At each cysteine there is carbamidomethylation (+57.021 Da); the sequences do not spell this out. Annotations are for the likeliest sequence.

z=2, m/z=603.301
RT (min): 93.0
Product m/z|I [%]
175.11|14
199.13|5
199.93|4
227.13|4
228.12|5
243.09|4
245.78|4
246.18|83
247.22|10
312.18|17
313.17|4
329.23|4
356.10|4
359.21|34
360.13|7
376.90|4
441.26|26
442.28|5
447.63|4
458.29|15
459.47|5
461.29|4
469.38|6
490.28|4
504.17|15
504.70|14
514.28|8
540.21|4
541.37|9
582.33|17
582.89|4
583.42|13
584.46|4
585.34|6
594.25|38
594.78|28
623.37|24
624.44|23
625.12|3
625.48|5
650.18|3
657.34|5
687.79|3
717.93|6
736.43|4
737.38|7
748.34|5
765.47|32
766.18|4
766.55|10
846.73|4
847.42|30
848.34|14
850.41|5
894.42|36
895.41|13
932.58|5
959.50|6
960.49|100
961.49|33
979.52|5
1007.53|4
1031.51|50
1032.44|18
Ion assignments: 175.11 -> y_1 +R | 246.18 -> y_2 +A | 359.21 -> y_3 +L | 458.29 -> y_4 +V | 765.47 -> y_6 +CM[+15.9949] | 894.42 -> y_7 +E | 1007.53 -> y_8 +L | 504.17 -> y_8++ | 199.13 -> b_2 +[+27.9949]-VA | 312.18 -> b_3 +L | 441.26 -> b_4 +E | 847.42 -> b_7 +CM[+15.9949]V | 960.49 -> b_8 +L | 1031.51 -> b_9 +A | 228.12 -> y_2-H2O | 594.25 -> parent-H2O++ | 360.13 -> y_3 isotope | 442.28 -> b_4 isotope | 459.47 -> y_4 isotope | 848.34 -> b_7 isotope | 895.41 -> y_7 isotope | 961.49 -> b_8 isotope | 1032.44 -> b_9 isotope
Match: [+27.9949]-VALECM[+15.9949]VLAR
Confidence: 90%
Alternative assignments: none close
PTMs: formylation on the N-terminus and oxidation on M6; Molecular formula: C50H88N14O16S2; Monoisotopic mass: 1204.5944 Da; Cleavages seen: 7 of 9; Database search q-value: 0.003; From protein: Ribulose bisphosphate carboxylase large chain (rbcL, Q9GFX2); Protein positions: 396-405; Organism: Prymnesium parvum

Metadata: Species sampled: Prymnesium parvum. Sample conditions: strain: 12B1; material: lyophilized cell pellet; extract: tryptic peptides (urea/SDS lysate). The protease used was trypsin. The mass spectrometer used was Orbitrap Fusion, with CID as the fragmentation method. Low-resolution MS/MS; allow 0.5 m/z on fragment masses.